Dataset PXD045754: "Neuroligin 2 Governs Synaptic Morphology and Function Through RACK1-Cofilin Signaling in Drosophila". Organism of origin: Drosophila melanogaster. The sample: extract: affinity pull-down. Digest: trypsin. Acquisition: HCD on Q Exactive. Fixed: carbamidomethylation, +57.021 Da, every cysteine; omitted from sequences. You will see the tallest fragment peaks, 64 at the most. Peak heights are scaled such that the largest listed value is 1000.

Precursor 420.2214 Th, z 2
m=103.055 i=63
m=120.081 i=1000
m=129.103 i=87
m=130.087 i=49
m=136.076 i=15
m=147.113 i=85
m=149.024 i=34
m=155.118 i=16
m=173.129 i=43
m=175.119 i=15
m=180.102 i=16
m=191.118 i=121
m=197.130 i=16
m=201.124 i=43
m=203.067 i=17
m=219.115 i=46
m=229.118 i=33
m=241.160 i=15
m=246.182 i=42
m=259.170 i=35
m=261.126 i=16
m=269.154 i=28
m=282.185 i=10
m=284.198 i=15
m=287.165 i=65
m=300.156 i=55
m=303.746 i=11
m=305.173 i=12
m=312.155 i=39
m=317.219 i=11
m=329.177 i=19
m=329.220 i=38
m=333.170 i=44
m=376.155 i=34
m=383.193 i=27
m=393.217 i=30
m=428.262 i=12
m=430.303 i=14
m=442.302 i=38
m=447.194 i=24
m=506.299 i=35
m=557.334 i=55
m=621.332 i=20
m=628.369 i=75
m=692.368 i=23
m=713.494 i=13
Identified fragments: 147.113 y1 +K, 246.182 y2 +V, 393.217 y3 +M[Oxidation], 506.299 y4 +L, 621.332 y5 +D, 692.368 y6 +A, 219.115 b2 +FA, 129.103 y1-H2O, 130.087 y1-NH3, 329.220 y3-CH4SO, 442.302 y4-CH4SO, 557.334 y5-CH4SO, 628.369 y6-CH4SO, 191.118 a2, 201.124 internal DL-CO, 229.118 internal DL, 261.126 internal LM[Oxidation], 300.156 internal ADL, 376.155 internal DLM[Oxidation], 447.194 internal ADLM[Oxidation], 120.081 immonium F
Putative peptide: FADLM[Oxidation]VK
Confidence: very high
Elemental formula: C38H62N8O11S
Theoretical neutral mass: 838.4259 Da
Precursor error: +2.8 ppm
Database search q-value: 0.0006
Stretches of unproven order: none